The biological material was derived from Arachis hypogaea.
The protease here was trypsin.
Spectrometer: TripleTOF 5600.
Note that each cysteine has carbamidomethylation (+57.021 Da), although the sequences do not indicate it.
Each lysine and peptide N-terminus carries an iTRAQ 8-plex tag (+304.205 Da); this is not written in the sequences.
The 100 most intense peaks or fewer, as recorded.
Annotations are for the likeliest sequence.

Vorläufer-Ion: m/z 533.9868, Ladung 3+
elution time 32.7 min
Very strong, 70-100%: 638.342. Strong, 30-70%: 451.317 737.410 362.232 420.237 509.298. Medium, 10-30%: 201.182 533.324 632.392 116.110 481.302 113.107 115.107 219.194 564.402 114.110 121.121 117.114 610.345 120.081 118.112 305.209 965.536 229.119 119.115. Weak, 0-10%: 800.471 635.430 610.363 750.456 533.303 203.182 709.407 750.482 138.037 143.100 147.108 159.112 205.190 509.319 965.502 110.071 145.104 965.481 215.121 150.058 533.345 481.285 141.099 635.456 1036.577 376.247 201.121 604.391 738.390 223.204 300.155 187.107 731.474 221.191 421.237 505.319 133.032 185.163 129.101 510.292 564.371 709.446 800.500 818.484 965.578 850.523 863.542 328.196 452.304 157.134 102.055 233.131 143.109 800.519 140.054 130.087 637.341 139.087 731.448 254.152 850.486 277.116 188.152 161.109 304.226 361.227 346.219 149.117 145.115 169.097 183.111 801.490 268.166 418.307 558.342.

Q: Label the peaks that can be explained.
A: 102.06 -> Imm-E, 113.11 -> tag reporter, 114.11 -> tag reporter, 115.11 -> tag reporter, 116.11 -> tag reporter, 117.11 -> tag reporter, 118.11 -> tag reporter, 119.12 -> tag reporter, 121.12 -> tag reporter, 201.12 -> internal EV-CO, 229.12 -> internal EV, 277.12 -> internal FE, 300.16 -> internal IDA, 305.21 -> whole tag, 362.23 -> b1, 451.32 -> y1, 481.30 -> a2, 509.30 -> b2, 564.40 -> y2, 610.35 -> a3, 635.43 -> y3, 638.34 -> b3, 737.41 -> b4, 750.46 -> y4, 850.49 -> b5, 863.54 -> y5, 965.54 -> b6, 1036.58 -> b7

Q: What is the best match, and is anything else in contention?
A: GFEVIDAIK [near certain]

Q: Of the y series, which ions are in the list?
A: y1, y2, y3, y4 and y5.

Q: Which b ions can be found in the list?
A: b1, b2, b3, b4, b5, b6 and b7.

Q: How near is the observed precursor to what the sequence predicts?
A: That is an error of -6.7 ppm, since the calculated m/z is 533.9904.